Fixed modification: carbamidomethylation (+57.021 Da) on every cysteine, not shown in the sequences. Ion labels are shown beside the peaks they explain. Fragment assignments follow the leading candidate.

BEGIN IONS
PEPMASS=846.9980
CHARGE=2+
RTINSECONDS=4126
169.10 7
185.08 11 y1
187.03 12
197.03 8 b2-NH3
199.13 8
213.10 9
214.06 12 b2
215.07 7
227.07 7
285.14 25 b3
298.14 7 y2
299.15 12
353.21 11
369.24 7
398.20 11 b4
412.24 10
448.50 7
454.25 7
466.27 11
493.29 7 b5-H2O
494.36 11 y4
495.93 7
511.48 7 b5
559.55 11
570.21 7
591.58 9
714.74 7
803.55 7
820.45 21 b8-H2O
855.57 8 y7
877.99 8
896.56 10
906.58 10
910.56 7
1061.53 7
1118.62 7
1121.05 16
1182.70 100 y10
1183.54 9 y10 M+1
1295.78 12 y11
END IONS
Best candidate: VNALLPTETFIPVIR[+10.0083]
Estimated confidence: 99%
Formula: C73[13C]6H131N15[15N]4O21
Monoisotopic mass: 1691.9850 Da
Intensity explained: 52%
Cleavages seen: 8 of 14
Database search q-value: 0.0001
Organism: Homo sapiens
Observed mass: 1691.981 Da

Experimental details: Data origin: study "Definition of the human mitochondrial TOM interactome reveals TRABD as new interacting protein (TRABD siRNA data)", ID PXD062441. Taxon: Homo sapiens. Sample conditions: strain: HEK293 Flp-In T-REx; material: whole cell lysate; medium: SILAC DMEM high glucose with 10% dialyzed FBS; time: 72 h after siRNA transfection; silac mix: TRABD siRNA versus non-targeting siRNA. The digest was prepared with trypsin. Mass spectrometer: Orbitrap Ascend. Fragmentation method: HCD. Fragment masses are of low resolution, good to about 0.5 m/z.